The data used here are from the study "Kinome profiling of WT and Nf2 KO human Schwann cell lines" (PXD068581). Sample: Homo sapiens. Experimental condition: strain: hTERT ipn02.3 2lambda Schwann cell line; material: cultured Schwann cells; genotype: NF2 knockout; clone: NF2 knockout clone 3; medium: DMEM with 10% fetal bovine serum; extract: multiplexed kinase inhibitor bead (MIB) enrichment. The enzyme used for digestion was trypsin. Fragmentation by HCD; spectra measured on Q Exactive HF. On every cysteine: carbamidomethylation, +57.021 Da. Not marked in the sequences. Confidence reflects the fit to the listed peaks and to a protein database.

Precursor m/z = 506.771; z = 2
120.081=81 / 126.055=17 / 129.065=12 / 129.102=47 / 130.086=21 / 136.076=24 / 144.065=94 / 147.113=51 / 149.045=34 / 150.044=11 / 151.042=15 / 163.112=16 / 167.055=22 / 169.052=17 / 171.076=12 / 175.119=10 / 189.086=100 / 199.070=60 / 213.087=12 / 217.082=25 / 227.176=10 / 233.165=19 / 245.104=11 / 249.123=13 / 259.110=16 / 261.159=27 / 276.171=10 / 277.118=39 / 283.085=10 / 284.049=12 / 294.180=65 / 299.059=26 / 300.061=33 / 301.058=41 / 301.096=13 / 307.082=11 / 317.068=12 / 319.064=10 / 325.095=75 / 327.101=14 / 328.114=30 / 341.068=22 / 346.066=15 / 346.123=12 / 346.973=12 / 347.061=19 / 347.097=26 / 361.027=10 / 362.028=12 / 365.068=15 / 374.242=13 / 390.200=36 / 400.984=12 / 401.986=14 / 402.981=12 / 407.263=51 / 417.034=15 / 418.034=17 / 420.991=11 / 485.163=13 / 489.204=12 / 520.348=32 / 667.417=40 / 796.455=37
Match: DTEFILFK
Confidence: 99%
Theoretical neutral mass: 1011.5277 Da
Matched intensity: 43%
Source protein: Conserved oligomeric Golgi complex subunit 3 (COG3, Q96JB2)
Location: 776-783
Precursor neutral mass: 1011.527 Da
Stretches of unproven order: D1-T2
Peak assignments:
m/z 189.086: a2
m/z 120.081: F immonium
m/z 294.180: y2
m/z 199.070: b2-H2O
m/z 407.263: y3
m/z 147.113: y1
m/z 129.102: y1-H2O
m/z 667.417: y5
m/z 796.455: y6
m/z 390.200: int. EFI
m/z 520.348: y4
m/z 328.114: b3-H2O
m/z 217.082: b2
m/z 130.086: y1-NH3
m/z 374.242: int. FIL
m/z 346.123: b3
m/z 276.171: y2-H2O